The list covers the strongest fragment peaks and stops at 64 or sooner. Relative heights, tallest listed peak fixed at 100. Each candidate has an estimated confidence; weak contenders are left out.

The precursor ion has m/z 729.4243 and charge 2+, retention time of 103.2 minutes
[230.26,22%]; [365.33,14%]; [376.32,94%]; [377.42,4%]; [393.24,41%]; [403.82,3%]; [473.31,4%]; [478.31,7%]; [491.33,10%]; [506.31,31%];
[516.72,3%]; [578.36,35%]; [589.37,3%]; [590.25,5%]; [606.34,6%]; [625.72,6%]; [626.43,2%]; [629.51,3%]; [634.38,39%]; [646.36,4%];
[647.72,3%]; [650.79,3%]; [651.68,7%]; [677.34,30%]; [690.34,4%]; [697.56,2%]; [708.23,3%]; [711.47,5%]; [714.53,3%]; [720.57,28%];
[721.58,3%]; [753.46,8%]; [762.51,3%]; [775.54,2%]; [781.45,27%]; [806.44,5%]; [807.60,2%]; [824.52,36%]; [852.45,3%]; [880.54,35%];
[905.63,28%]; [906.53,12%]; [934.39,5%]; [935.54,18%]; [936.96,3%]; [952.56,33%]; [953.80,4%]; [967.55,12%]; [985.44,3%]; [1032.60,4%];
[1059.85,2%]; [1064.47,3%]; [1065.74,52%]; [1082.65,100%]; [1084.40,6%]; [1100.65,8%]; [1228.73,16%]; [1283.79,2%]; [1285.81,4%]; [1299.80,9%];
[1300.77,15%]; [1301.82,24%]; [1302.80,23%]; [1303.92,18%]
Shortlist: {"[TMT6plex]-YIQFVSDK[TMT6plex]": "99%"}
PTMs: a TMT 6/10/11-plex tag on the N-terminus and a TMT 6/10/11-plex tag on K8
Chemical formula: C63[13C]8H110N12[15N]2O18
Error: +0.6 ppm
Explained intensity: 71%
Bonds covered: 7 of 7
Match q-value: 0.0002
Species: Paratrimastix pyriformis
Residues whose order the peaks leave open: none
Interpreted peaks: 365.33: a1, 376.32: y1, 377.42: y1 iso1, 393.24: b1, 473.31: y2-H2O, 478.31: a2, 491.33: y2, 506.31: b2, 578.36: y3, 606.34: a3, 634.38: b3, 677.34: y4, 720.57: parent-H2O^2, 753.46: a4, 781.45: b4, 806.44: y5-H2O, 807.60: y5-H2O iso1, 824.52: y5, 880.54: b5, 935.54: y6-NH3, 952.56: y6, 967.55: b6, 1065.74: y7, 1082.65: b7

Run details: Species sampled: Paratrimastix pyriformis. Conditions of this sample: material: cells; tmt channels: differential centrifugation subcellular fractions (LOPIT). The proteins had been digested by trypsin. The instrument in this experiment was Orbitrap Fusion; ions were fragmented by CID. Fragments were measured at unit resolution, so match them within 0.5 m/z.